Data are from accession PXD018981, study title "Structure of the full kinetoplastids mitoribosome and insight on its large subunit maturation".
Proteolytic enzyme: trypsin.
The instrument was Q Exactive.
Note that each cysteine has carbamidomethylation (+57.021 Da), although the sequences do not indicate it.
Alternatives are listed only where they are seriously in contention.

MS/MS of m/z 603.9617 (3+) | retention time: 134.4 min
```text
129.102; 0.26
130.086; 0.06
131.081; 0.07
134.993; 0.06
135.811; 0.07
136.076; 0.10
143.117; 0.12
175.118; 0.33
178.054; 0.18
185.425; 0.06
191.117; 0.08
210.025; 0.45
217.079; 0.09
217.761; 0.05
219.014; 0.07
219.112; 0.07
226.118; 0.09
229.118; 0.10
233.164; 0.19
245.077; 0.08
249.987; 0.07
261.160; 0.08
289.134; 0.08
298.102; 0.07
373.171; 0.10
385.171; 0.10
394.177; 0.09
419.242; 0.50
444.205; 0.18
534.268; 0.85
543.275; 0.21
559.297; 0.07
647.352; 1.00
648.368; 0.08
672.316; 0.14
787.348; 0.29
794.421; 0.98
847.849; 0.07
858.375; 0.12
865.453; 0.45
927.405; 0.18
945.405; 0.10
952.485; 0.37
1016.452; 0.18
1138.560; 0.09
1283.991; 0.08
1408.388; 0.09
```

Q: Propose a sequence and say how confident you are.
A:
1) DKEAVEN[+0.9840]ASAFLDLMR, 98%

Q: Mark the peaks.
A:
175.118 → y1
419.242 → y3
534.268 → y4
647.352 → y5
794.421 → y6
865.453 → y7
952.485 → y8
1138.560 → y10
373.171 → b3
444.205 → b4
543.275 → b5
672.316 → b6
787.348 → b7
394.177 → b7(2+)
858.375 → b8
945.405 → b9
1016.452 → b10
289.134 → y2-NH3
226.118 → b2-H2O
385.171 → b7-H2O(2+)
927.405 → b9-H2O
191.117 → int AF-CO
217.079 → int EN[+0.9840]-CO
219.112 → int AF
229.118 → int VE
233.164 → int FL-CO
245.077 → int EN[+0.9840]
261.160 → int FL

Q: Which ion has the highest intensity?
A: m/z 647.352 is labelled y5, which refers to the last 5 residues (LDLMR), charge 1+.

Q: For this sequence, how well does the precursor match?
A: The m/z calculates to 603.9611, so the error is +1.0 ppm.

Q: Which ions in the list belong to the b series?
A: b3, b4, b5, b6, b7, b8, b9 and b10.